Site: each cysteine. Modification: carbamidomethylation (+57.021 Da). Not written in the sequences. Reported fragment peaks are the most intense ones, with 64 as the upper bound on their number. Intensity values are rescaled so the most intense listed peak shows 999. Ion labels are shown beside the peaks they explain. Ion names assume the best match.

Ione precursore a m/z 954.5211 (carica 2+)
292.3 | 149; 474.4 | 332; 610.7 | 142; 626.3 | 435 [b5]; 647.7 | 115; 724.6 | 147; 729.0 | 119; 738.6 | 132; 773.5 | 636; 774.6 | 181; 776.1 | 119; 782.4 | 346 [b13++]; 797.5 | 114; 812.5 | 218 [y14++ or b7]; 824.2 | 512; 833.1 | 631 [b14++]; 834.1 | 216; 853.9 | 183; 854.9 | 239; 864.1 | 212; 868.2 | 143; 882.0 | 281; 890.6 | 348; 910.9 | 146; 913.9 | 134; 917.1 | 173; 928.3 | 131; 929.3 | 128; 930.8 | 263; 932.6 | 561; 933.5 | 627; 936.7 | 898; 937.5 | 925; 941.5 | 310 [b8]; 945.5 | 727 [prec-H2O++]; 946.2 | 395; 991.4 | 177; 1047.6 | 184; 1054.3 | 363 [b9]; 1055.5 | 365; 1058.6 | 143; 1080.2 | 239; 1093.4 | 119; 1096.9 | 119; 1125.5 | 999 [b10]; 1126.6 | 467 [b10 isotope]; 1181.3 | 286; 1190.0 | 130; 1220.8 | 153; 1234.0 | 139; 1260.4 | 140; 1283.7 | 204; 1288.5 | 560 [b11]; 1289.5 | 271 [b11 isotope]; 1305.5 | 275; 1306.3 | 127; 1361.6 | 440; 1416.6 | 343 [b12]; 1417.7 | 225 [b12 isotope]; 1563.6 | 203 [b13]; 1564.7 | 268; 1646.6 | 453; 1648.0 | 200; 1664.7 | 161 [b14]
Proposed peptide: RQVLEGEEIAYKFTPK
Match probability: 99%
Modifications: none | Chemical formula: C87H138N22O26 | Calculated mass: 1907.0153 Da | Bonds covered: 8 of 15 | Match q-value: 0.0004 | Protein match: Lamin-B2 (LMNB2, Q03252) | Measured neutral mass: 1907.028 Da

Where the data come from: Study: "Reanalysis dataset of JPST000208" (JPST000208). Species: Homo sapiens. The proteins had been digested by trypsin. The peptides were measured on LTQ Orbitrap Velos. MS2 resolution: low (0.5 m/z tolerance).